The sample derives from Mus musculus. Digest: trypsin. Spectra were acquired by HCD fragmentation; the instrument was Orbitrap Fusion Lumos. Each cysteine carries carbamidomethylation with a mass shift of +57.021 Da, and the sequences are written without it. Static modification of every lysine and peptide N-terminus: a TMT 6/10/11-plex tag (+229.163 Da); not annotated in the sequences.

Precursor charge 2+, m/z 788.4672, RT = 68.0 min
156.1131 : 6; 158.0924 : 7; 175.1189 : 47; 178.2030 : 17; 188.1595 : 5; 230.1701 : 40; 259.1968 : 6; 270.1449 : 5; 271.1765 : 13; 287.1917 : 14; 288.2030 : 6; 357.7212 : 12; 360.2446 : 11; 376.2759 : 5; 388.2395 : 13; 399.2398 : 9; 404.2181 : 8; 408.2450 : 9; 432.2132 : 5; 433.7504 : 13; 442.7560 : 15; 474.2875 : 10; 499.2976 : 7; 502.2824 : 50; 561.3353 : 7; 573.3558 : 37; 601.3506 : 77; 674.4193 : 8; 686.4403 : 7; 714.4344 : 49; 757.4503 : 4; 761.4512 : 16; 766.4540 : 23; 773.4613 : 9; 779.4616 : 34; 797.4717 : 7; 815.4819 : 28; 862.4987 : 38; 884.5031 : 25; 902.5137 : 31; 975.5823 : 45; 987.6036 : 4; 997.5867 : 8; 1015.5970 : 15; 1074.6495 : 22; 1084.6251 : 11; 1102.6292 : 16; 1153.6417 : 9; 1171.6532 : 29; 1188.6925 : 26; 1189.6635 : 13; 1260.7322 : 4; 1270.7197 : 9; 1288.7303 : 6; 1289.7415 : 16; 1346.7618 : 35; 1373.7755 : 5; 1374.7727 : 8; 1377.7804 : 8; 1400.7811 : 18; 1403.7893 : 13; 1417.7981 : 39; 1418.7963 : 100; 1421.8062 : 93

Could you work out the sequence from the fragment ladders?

Neutral mass 1574.920 Da (precursor m/z 788.4672, 2+).

Here is the y series, read from the C-terminus and starting from water plus a proton (19.018):
y1 175.1189: +156.1011 = R
y2 288.2030: +113.0841 = L/I
y ion 561.3353: +273.1323 = perhaps C(+57.02) + L/I (order unknown)
y ion 674.4193: +113.0840 = L/I
y ion 761.4512: +87.0319 = S
y ion 862.4987: +101.0475 = T
y ion 975.5823: +113.0836 = L/I
y ion 1074.6495: +99.0672 = V
y ion 1188.6925: +114.0430 = N
y ion 1289.7415: +101.0490 = T
Mass difference, last y ion to MH+: 286.19 = G with the terminal +229.16

b series from the N-terminal end, starting value H+ (1.007):
b1 287.1917: +286.1844 = G with the terminal +229.16
b2 388.2395: +101.0478 = T
b3 502.2824: +114.0429 = N
b4 601.3506: +99.0682 = V
b5 714.4344: +113.0838 = L/I
b6 815.4819: +101.0475 = T
b7 902.5137: +87.0318 = S
b8 1015.5970: +113.0833 = L/I
b9 1102.6292: +87.0322 = S
b10 1189.6635: +87.0343 = S
b11 1288.7303: +99.0668 = V
Delta mass, final b ion to full peptide (MH+ minus water): 269.19 = perhaps L/I + R (order unknown)

Peptide match GTNVITSLSSVLR; calc. mass 1574.919 Da. The masses do not tell L from I, so that choice is not read from the ladders.

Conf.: 99%
Identified fragments:
| m/z | ion |
|---|---|
| 158.0924 | y1-17 |
| 175.1189 | y1 |
| 230.1701 | cleaved tag |
| 259.1968 | a1 |
| 271.1765 | y2-17 |
| 287.1917 | b1 |
| 288.2030 | y2 |
| 360.2446 | a2 |
| 388.2395 | b2 |
| 474.2875 | a3 |
| 502.2824 | b3 |
| 561.3353 | y5 |
| 573.3558 | a4 |
| 601.3506 | b4 |
| 674.4193 | y6 |
| 686.4403 | a5 |
| 714.4344 | b5 |
| 761.4512 | y7 |
| 779.4616 | precursor-18^2 |
| 797.4717 | b6-18 |
| 815.4819 | b6 |
| 862.4987 | y8 |
| 884.5031 | b7-18 |
| 902.5137 | b7 |
| 975.5823 | y9 |
| 987.6036 | a8 |
| 997.5867 | b8-18 |
| 1015.5970 | b8 |
| 1074.6495 | y10 |
| 1084.6251 | b9-18 |
| 1102.6292 | b9 |
| 1171.6532 | b10-18 |
| 1188.6925 | y11 |
| 1189.6635 | b10 |
| 1260.7322 | a11 |
| 1270.7197 | b11-18 |
| 1288.7303 | b11 |
| 1289.7415 | y12 |